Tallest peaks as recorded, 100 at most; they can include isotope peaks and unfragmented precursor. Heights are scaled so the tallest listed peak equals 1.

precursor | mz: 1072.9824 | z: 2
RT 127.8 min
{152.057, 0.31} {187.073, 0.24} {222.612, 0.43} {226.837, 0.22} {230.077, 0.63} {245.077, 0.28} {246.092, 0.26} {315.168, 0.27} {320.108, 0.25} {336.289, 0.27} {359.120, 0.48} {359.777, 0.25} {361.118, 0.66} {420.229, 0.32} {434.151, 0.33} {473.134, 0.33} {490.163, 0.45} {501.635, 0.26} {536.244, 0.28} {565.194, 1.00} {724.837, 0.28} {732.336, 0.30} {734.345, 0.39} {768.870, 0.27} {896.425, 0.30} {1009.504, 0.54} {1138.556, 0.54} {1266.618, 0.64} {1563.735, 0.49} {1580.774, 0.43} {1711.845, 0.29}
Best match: SGKFNTNFLEQNSIMNDEG
Confidence: 99%
Modified residues: none
Elemental formula: C90H137N25O34S
Monoisotopic mass: 2143.9480 Da
Error: +1.0 ppm
Share of listed intensity explained: 76%
Backbone bonds with an ion: 9 of 18
Observed mass: 2143.950 Da
Stretches of unproven order: S1-F4, N5-F8, N12-S13, D17-G19
Explained peaks: 187.07 (y2-H2O) | 230.08 (int ND) | 245.08 (int DE) | 246.09 (int MN) | 315.17 (int NSI) | 320.11 (y3) | 359.12 (int NDE) | 361.12 (int MND) | 420.23 (b4) | 434.15 (y4) | 490.16 (int MNDE) | 565.19 (y5) | 732.34 (b7-NH3) | 734.35 (b13 2+) | 896.43 (b8) | 1009.50 (b9) | 1138.56 (b10) | 1266.62 (b11) | 1563.74 (b14-NH3) | 1580.77 (b14) | 1711.85 (b15)

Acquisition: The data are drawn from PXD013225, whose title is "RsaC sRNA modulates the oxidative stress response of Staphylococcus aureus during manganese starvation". The sample originates from Staphylococcus aureus. Cytoplasmic protein extracts from cells grown 6 h, trypsin digestion, label-free spectral count nanoLC-MS/MS (TripleTOF 5600 or Q Exactive), in triplicate. Sample details: material: cytoplasmic proteins; method: label-free nanoLC-MS/MS. The protein sample was treated with trypsin for digestion.